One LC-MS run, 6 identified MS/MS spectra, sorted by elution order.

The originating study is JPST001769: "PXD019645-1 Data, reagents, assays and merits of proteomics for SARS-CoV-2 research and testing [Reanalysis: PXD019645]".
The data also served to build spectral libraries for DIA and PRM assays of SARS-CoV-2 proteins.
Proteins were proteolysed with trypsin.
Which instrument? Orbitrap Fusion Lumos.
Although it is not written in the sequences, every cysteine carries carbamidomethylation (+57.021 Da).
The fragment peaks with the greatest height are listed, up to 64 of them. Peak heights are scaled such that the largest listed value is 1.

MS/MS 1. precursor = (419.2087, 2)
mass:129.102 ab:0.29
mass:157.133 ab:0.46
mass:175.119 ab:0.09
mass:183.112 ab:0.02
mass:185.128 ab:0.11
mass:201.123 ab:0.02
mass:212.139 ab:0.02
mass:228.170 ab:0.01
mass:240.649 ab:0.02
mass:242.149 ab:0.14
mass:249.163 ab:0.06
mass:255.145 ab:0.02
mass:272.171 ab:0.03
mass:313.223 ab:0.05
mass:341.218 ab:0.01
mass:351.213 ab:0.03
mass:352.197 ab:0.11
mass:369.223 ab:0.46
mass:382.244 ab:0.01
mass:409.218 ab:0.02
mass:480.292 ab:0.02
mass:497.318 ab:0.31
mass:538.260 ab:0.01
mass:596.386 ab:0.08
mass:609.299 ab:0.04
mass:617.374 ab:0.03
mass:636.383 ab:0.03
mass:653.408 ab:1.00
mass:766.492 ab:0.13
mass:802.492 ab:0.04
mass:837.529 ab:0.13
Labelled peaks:
y1	175.12
a2	201.12
y3	409.22
y4	538.26
y5	609.30
Top hit: EVAEAYR, probability 0.90

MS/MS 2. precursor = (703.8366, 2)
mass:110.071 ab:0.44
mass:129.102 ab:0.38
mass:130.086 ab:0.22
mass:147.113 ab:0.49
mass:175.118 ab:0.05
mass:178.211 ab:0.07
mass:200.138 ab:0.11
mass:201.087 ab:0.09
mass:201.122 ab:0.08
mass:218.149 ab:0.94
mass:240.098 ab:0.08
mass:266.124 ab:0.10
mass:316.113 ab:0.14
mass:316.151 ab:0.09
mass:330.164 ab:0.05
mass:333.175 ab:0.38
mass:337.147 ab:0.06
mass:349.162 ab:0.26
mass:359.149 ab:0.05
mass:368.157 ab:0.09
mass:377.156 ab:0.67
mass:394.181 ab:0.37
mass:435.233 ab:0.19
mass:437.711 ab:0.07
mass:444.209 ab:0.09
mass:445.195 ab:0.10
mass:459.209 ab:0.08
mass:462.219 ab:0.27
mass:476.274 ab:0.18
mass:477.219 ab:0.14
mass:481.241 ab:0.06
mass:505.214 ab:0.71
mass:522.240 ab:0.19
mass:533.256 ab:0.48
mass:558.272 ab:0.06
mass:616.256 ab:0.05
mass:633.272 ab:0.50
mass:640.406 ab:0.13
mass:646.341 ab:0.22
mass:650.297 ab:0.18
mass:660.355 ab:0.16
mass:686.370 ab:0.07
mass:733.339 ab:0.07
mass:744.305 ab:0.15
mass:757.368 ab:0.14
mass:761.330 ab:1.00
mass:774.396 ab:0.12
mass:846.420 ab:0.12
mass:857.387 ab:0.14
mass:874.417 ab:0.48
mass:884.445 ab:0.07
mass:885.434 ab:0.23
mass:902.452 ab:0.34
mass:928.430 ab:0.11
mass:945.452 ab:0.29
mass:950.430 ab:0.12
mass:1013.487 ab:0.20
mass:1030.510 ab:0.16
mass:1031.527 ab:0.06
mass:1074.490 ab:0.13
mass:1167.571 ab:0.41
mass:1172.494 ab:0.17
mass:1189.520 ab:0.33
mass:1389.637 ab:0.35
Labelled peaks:
immonium H	110.07
y1-H2O	129.10
y1-NH3	130.09
y1	147.11
y2-H2O	200.14
internal AE	201.09
y2-NH3	201.12
y2	218.15
b2	240.10
internal QH	266.12
internal AED	316.11
y3-NH3	316.15
y3	333.18
a3	349.16
b3-H2O	359.15
b3	377.16
internal QHQ	394.18
b7 2+	437.71
y4-H2O	444.21
y4-NH3	445.20
y4	462.22
a4	477.22
b4	505.21
internal QHQQ	522.24
y5	533.26
b5	633.27
y6	646.34
a6	733.34
b6-NH3	744.31
y7-NH3	757.37
b6	761.33
y7	774.40
a7	846.42
b7-NH3	857.39
b7	874.42
y8-H2O	884.45
y8-NH3	885.43
y8	902.45
b8-NH3	928.43
b8	945.45
y9-NH3	1013.49
y9	1030.51
b9	1074.49
y10	1167.57
b10-NH3	1172.49
b10	1189.52
Top hit: [-17.0265]-QQHQQQLAEDAK, probability 0.99

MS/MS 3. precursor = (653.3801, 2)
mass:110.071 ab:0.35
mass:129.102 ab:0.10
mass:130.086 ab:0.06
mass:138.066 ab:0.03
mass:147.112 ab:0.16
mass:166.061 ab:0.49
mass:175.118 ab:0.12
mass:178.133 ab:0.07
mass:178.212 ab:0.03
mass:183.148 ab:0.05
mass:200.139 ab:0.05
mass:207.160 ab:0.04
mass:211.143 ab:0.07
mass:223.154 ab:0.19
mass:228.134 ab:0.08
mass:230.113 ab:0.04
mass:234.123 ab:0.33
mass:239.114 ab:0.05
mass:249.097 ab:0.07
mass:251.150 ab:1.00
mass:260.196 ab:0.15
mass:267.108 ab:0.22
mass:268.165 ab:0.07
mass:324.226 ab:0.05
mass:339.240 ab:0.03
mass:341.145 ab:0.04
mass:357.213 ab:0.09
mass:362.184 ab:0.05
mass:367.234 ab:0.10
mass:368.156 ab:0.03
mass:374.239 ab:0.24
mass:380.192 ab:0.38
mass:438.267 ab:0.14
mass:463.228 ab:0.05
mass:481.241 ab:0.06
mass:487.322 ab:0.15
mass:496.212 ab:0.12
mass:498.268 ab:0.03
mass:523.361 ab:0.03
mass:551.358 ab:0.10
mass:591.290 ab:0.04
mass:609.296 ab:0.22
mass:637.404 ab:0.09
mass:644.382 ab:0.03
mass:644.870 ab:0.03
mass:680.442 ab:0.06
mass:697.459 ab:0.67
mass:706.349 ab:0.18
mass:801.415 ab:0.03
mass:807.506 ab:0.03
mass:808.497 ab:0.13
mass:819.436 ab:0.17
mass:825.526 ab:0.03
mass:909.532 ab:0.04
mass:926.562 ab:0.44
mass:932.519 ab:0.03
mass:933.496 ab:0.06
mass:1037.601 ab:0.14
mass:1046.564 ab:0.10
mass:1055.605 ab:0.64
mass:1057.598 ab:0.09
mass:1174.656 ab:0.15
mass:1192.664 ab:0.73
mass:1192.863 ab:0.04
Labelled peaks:
immonium H	110.07
y1-H2O	129.10
y1-NH3	130.09
y1	147.11
internal PL-CO	183.15
internal LN-CO	200.14
internal PL	211.14
a2	223.15
internal LN	228.13
internal TQ	230.11
internal HE-CO	239.11
internal HE-H2O	249.10
b2	251.15
y2	260.20
internal HE	267.11
internal PLL	324.23
y3-NH3	357.21
b3-H2O	362.18
internal HET	368.16
y3	374.24
b3	380.19
internal PLLN	438.27
b4-H2O	463.23
b4	481.24
y4	487.32
internal HETQ	496.21
internal PLLNL	551.36
b5-H2O	591.29
b5	609.30
p-NH3 2+	644.87
y6	697.46
b6	706.35
b7-H2O	801.42
y7-NH3	808.50
b7	819.44
y7	825.53
y8-NH3	909.53
y8	926.56
b8	932.52
y9-H2O	1037.60
b9	1046.56
y9	1055.61
y10-H2O	1174.66
y10	1192.66
Top hit: IHETQPLLNLK, probability 0.99

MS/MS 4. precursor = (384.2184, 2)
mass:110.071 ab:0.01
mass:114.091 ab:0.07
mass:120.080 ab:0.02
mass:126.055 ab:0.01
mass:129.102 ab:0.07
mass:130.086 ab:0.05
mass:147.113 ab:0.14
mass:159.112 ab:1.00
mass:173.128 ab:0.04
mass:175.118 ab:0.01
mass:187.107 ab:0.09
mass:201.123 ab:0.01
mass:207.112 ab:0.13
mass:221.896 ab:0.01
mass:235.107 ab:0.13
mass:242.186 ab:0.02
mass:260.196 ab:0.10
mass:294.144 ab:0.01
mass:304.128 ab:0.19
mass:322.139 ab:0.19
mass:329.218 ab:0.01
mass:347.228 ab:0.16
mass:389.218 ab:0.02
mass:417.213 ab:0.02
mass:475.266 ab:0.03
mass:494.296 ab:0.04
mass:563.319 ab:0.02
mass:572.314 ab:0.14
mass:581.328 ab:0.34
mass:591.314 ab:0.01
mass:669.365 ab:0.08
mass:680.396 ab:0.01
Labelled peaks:
immonium F	120.08
y1-H2O	129.10
y1-NH3	130.09
y1	147.11
a2	159.11
internal SL-CO	173.13
b2	187.11
internal SL	201.12
internal SF-CO	207.11
internal SF	235.11
y2-H2O	242.19
y2	260.20
internal SFS-H2O	304.13
internal SFS	322.14
y3-H2O	329.22
y3	347.23
y4	494.30
y5-H2O	563.32
y5	581.33
y6	680.40
Top hit: SVSFSLK, probability 0.98

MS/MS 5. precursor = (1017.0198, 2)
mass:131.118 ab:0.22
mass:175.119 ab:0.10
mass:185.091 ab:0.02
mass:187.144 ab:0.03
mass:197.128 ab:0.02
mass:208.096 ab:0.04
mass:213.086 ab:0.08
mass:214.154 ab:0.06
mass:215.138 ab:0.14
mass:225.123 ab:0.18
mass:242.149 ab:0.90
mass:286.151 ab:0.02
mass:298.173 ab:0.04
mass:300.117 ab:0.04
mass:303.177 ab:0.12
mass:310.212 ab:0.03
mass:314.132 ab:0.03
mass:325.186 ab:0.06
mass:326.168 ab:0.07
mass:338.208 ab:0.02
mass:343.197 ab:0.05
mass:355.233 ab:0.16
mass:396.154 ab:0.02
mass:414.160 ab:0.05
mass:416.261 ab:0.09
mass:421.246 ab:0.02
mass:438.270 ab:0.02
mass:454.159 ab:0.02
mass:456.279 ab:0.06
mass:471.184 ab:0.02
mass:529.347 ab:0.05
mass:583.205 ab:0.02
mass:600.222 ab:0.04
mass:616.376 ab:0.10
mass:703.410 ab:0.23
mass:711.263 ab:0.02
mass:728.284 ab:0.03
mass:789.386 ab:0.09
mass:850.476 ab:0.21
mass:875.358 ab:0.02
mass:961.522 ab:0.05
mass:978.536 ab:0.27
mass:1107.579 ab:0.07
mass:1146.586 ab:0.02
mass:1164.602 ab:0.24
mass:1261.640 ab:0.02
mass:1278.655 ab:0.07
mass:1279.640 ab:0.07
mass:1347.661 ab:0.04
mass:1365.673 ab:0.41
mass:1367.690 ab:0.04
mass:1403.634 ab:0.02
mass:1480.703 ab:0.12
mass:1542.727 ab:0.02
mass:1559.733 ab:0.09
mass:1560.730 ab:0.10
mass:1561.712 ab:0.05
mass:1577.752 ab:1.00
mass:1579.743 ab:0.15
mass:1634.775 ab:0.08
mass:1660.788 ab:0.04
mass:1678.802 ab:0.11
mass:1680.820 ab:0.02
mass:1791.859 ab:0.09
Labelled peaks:
y1	175.12
internal PD-CO	185.09
internal IT-CO	187.14
internal IT-H2O	197.13
internal PD	213.09
a2	214.15
internal IT	215.14
b2-NH3	225.12
b2	242.15
y2-NH3	286.15
internal PDS	300.12
y2	303.18
internal TPD	314.13
internal QIT-H2O	325.19
b3-NH3	338.21
internal QIT	343.20
b3	355.23
internal PDSN	414.16
y3	416.26
b4-H2O	438.27
b4	456.28
internal PDSNG	471.18
y4	529.35
internal PDSNGE	600.22
y5	616.38
y6	703.41
y14 2+	789.39
y7	850.48
y8	978.54
y9	1107.58
y10-H2O	1146.59
y10	1164.60
y12-H2O	1347.66
y12	1365.67
y13	1480.70
y14-H2O	1559.73
y14-NH3	1560.73
y14	1577.75
y15-H2O	1660.79
y15	1678.80
Top hit: LQITPDSNGEQFSSLIQR, probability 0.99

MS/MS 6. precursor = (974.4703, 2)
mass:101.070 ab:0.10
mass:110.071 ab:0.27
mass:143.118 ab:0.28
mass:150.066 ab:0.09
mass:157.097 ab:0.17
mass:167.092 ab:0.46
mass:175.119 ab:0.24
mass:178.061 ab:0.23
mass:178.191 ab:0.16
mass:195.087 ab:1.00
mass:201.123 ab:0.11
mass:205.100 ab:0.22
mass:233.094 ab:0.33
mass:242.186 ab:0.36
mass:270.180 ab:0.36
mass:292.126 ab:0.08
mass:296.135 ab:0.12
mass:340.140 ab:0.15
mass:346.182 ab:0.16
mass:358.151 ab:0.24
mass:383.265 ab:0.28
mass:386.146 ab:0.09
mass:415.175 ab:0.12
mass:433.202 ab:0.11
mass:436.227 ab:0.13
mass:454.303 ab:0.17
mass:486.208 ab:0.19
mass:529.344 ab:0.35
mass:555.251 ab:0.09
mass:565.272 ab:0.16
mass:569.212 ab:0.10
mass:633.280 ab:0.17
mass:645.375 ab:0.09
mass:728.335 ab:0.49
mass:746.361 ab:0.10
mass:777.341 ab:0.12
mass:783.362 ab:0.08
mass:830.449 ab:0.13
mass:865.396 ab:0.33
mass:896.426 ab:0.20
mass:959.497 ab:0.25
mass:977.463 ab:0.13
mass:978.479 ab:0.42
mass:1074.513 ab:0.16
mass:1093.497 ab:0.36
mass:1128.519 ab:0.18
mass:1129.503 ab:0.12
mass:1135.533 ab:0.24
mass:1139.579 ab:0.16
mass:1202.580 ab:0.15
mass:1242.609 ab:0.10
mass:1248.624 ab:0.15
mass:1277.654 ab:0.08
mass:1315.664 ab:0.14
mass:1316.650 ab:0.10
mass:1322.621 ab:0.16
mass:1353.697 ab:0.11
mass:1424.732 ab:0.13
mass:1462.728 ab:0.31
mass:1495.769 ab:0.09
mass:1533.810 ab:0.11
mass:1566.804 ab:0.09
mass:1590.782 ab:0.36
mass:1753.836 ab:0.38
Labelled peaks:
immonium Q	101.07
immonium H	110.07
a2	167.09
y1	175.12
b2	195.09
internal YGA	292.13
b3-H2O	340.14
b3	358.15
b4	415.18
b5	486.21
y4	529.34
b6	633.28
b7	746.36
y6	830.45
y7	959.50
y8	1074.51
y9	1202.58
y10	1315.66
y11	1462.73
y13	1590.78
y14	1753.84
Top hit: GHYGAFLQDEWDLLQR, probability 0.99